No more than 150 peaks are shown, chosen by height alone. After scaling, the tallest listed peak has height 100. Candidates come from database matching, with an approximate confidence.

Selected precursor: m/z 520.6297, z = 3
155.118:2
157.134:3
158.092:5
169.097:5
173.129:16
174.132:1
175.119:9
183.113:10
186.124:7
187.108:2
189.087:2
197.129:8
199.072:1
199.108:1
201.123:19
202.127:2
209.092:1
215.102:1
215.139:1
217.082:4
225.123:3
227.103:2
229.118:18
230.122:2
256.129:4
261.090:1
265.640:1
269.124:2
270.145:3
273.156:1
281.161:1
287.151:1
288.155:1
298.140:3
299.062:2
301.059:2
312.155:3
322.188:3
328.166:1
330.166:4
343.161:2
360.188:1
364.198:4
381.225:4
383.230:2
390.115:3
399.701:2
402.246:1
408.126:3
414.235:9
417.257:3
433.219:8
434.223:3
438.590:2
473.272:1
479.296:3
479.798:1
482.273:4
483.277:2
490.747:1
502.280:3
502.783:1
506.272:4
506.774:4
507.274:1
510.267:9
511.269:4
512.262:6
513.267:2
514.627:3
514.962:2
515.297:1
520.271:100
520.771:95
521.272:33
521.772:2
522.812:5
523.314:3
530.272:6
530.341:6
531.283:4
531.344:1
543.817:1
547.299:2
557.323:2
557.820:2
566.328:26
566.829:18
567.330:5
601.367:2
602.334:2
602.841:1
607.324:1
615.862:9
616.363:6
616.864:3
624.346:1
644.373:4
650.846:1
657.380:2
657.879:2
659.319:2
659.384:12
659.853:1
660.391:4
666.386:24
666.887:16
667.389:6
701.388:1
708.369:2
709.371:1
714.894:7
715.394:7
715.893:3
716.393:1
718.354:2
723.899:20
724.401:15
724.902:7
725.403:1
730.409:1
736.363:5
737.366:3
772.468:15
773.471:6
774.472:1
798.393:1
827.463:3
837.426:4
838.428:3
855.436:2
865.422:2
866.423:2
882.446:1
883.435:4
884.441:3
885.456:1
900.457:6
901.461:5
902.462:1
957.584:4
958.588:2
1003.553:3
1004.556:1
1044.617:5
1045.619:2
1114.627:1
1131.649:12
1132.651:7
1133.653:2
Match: LDTVSSK[+57.0215]IELNRK, probable
Molecular formula: C66H118N20O23
Error: -0.4 ppm
Bond coverage: 10 of 12
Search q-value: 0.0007
Source protein: DNA repair protein RAD50 (RAD50, Q92878)
Location: 839-851
Organism: Homo sapiens
Observed mass: 1558.867 Da
Residues the ladder does not order: N11-K13
What each peak is:
ion	m/z
y3	417.26
y4	530.34
y5	659.38
y6	772.47
y7	957.58
y7++	479.30
y8	1044.62
y8++	522.81
y9	1131.65
y9++	566.33
y10++	615.86
y11++	666.39
y12++	723.90
b2	229.12
b3	330.17
y9-NH3	1114.63
y9-H2O++	557.32
y9-NH3++	557.82
y11-H2O++	657.38
y11-NH3++	657.88
y12-H2O++	714.89
b3-H2O	312.16
a2	201.12
precursor-H2O+++	514.63
internal VS-H2O	169.10
internal VS	187.11
internal DT-CO	189.09
internal DT-H2O	199.07
internal DT	217.08
internal TVS-H2O	270.15
internal SK[+57.0215]	273.16
internal TVS	288.16
internal SSK[+57.0215]	360.19
internal SSK[+57.0215]I	473.27
a2 13C	202.13
b2 13C	230.12
y7++ 13C	479.80
precursor-H2O+++ 13C	514.96
precursor-H2O+++ 13C2	515.30
y8++ 13C	523.31
y4 13C	531.34
y9++ 13C	566.83
y9++ 13C2	567.33
y10++ 13C	616.36
y10++ 13C2	616.86
y5 13C	660.39
y11++ 13C	666.89
y11++ 13C2	667.39
y12-H2O++ 13C	715.39
y12-H2O++ 13C2	715.89
y12-H2O++ 13C3	716.39
y12++ 13C	724.40
y12++ 13C2	724.90
y12++ 13C3	725.40
y6 13C	773.47
y6 13C2	774.47
y7 13C	958.59
y8 13C	1045.62
y9 13C	1132.65
y9 13C2	1133.65

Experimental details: The sample was taken from Homo sapiens. Recorded for this sample: material: purified recombinant MRN complex with ATM and DNA; strain: Expi293F (expression host); treatment: BS3 crosslinking with 80 bp dsDNA, ATP and ATM; extract: in-gel trypsin digest. Protease for the digest: trypsin. Recorded on Orbitrap Exploris 480. Processing: isotope clusters collapsed and converted to charge 1; other peaks left as measured.